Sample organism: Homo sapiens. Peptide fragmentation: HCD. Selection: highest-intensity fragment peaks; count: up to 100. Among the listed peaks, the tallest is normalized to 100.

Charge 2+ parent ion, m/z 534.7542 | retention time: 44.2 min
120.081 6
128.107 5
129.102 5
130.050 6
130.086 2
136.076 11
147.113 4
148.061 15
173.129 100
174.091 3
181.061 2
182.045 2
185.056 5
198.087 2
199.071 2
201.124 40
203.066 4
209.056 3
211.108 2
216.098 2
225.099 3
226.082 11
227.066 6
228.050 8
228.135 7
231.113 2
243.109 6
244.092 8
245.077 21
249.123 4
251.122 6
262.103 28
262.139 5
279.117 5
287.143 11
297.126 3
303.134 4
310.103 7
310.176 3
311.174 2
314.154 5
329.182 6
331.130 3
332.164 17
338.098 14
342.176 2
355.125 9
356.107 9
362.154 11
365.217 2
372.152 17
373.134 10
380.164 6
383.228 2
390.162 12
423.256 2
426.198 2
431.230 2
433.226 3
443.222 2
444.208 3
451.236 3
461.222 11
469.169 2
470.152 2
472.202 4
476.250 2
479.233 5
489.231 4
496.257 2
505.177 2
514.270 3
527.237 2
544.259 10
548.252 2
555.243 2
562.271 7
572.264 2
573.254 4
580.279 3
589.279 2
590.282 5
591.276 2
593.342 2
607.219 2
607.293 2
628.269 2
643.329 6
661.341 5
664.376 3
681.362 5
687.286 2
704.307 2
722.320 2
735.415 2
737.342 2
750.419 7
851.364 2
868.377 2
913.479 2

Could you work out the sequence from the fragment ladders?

The precursor has m/z 534.7542 and charge 2+, which gives a neutral mass of 1067.494 Da.

Starting from water plus a proton (19.018), the y series reads from the C-terminus:
y1 148.061: +129.043 = E
y2 262.103: +114.042 = N
y3 390.162: +128.059 = Q
y4 489.231: +99.069 = V
y5 590.282: +101.051 = T
y6 737.342: +147.060 = F
Delta mass, final y ion to intact peptide (MH+): 331.16 = a gap of unknown composition

Beginning at a proton (1.007), read the b ions from the N-terminus:
b2 201.124: +200.117 = possibly L/I + S, or T + V
b3 332.164: +131.040 = M
b4 479.233: +147.069 = F
b5 580.279: +101.046 = T

Putting the steps together: [200.117 Da]MFTVQNE. This is not a full sequence.

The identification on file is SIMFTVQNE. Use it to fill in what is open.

SI weighs 200.116, for the gap of 200.117.
Peptide mass: 1067.496 Da (calculated).

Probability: 99%
Fragment ions: a_2 at 173.129, b_2 at 201.124, y_2 at 262.103, y_2-NH3 at 245.077, b_3 at 332.164, y_3-H2O at 372.152, y_1 at 148.061, y_3 at 390.162, MFT-H2O internal at 362.154, b_4-H2O at 461.222, y_3-NH3 at 373.134, y_2-H2O at 244.092, VQ internal at 228.135, b_5-H2O at 562.271, QN internal at 243.109, TVQ internal at 329.182, MF-CO internal at 251.122, y_1-H2O at 130.050, MFT internal at 380.164, imm F at 120.081, b_3-H2O at 314.154, b_4 at 479.233, y_5 at 590.282, MF internal at 279.117, b_6-H2O at 661.341, y_5-NH3 at 573.254, y_4-NH3 at 472.202, y_4 at 489.231, FT internal at 249.123, a_4 at 451.236, b_5 at 580.279, FT-H2O internal at 231.113, y_6 at 737.342, FTVQ internal at 476.250, VQN internal at 342.176, y_7-NH3 at 851.364, TVQN internal at 443.222, y_5-H2O at 572.264